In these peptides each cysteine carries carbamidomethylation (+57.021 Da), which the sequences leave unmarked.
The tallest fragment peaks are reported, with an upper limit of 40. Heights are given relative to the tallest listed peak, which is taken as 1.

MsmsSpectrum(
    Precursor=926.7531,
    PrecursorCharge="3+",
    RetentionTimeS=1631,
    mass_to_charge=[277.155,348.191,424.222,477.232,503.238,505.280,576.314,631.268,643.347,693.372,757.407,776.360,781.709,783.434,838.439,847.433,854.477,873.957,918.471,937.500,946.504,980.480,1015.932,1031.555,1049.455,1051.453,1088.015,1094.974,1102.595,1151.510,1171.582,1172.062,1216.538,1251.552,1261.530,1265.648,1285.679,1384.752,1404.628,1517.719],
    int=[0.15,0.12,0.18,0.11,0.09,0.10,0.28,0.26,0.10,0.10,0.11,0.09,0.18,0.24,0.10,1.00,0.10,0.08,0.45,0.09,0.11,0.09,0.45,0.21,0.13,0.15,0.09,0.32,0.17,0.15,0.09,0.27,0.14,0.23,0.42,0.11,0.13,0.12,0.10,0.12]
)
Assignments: 503.238 (y4), 776.360 (y6), 1049.455 (y9), 1261.530 (y11), 631.268 (y11^2), 1015.932 (y18^2), 1051.453 (y19^2), 1094.974 (y20^2), 1151.510 (y21^2), 1251.552 (y23^2), 277.155 (b2), 348.191 (b3), 477.232 (b4), 1404.628 (b13), 1517.719 (b14)
Likeliest peptide: IYAELSAPESGYTIPDGSELCPACR plus a sodium ion in place of a proton (+21.982 Da), site not determined
Match probability: 40%

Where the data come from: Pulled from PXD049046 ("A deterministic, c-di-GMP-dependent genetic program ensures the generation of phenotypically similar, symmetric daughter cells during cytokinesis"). Organism(s): Myxococcus xanthus. The enzyme used for digestion was trypsin. Note that the data were acquired on Orbitrap Exploris 480 with HCD fragmentation.